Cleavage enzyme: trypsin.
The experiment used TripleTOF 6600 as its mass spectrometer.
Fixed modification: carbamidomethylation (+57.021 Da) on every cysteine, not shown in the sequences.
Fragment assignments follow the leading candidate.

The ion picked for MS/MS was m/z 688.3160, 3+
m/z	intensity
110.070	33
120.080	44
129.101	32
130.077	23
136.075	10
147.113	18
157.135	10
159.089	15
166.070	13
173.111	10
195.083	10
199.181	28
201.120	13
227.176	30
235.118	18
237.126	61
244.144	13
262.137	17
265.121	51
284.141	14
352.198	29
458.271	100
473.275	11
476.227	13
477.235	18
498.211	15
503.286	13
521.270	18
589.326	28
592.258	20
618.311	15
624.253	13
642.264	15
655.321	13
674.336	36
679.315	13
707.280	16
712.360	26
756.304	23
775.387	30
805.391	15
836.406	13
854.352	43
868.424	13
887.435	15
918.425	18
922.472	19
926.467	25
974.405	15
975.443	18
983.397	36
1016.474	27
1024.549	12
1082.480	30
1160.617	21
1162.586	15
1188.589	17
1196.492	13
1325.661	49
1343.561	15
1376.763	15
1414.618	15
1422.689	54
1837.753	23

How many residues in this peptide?
The peptide has 18 residues.

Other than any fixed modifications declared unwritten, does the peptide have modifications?
No modification to report.

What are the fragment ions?
147.113: y(1), 262.137: y(2), 477.235: y(4), 592.258: y(5), 707.280: y(6), 854.352: y(7), 983.397: y(8), 1082.480: y(9), 1196.492: y(10), 1343.561: y(11), 1414.618: y(12), 975.443: y(17)(2+), 227.176: b(2), 129.101: y(1)-H2O, 199.181: a(2), 110.070: immonium H, 120.080: immonium F

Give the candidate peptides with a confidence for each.
ILNNGHAFNVEFDDSQDK, almost certain

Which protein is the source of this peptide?
Carbonic anhydrase 2 (CA2, P00918, Homo sapiens), residues 59 to 76.